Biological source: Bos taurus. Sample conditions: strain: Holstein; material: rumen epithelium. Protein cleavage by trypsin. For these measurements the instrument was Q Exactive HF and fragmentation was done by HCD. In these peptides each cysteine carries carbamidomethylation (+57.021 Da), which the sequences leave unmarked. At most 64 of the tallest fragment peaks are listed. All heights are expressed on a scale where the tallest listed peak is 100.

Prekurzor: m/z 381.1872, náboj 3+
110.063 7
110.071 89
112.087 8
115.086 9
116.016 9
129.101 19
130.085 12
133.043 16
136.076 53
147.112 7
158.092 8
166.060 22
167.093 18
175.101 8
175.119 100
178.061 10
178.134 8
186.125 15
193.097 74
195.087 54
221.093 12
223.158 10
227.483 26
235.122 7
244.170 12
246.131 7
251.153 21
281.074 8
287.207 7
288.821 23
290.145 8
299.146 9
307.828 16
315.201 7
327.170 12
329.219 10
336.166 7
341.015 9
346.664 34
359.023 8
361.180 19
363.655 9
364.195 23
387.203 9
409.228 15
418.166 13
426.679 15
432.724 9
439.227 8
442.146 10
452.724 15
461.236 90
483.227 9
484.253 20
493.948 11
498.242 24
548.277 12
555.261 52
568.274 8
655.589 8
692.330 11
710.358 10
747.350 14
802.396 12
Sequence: GYGHSRPPDR
Assignment confidence: 99%
Mods: none
Formula: C48H72N18O15
Theoretical neutral mass: 1140.5425 Da
Precursor mass error: -2.3 ppm
Backbone bonds with an ion: 7 of 9
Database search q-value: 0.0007
Fragment matches:
110.063 7 "?"
110.071 89 "H immonium"
112.087 8 "R-NH3 immonium"
115.086 9 "?"
116.016 9 "?"
129.101 19 "?"
130.085 12 "?"
133.043 16 "?"
136.076 53 "Y immonium"
147.112 7 "?"
158.092 8 "y1-NH3"
166.060 22 "?"
167.093 18 "int. GH-CO"
175.101 8 "?"
175.119 100 "y1"
178.061 10 "?"
178.134 8 "?"
186.125 15 "?"
193.097 74 "a2"
195.087 54 "int. GH"
221.093 12 "b2"
223.158 10 "?"
227.483 26 "?"
235.122 7 "?"
244.170 12 "?"
246.131 7 "?"
251.153 21 "?"
281.074 8 "?"
287.207 7 "?"
288.821 23 "y7(3+)"
290.145 8 "y2"
299.146 9 "?"
307.828 16 "y8(3+)"
315.201 7 "?"
327.170 12 "?"
329.219 10 "?"
336.166 7 "?"
341.015 9 "?"
346.664 34 "?"
359.023 8 "?"
361.180 19 "?"
363.655 9 "?"
364.195 23 "y6(2+)"
387.203 9 "y3"
409.228 15 "?"
418.166 13 "?"
426.679 15 "?"
432.724 9 "y7(2+)"
439.227 8 "?"
442.146 10 "?"
452.724 15 "y8-NH3(2+)"
461.236 90 "y8(2+)"
483.227 9 "?"
484.253 20 "y4"
493.948 11 "?"
498.242 24 "?"
548.277 12 "?"
555.261 52 "?"
568.274 8 "?"
655.589 8 "?"
692.330 11 "?"
710.358 10 "y6-NH3"
747.350 14 "?"
802.396 12 "?"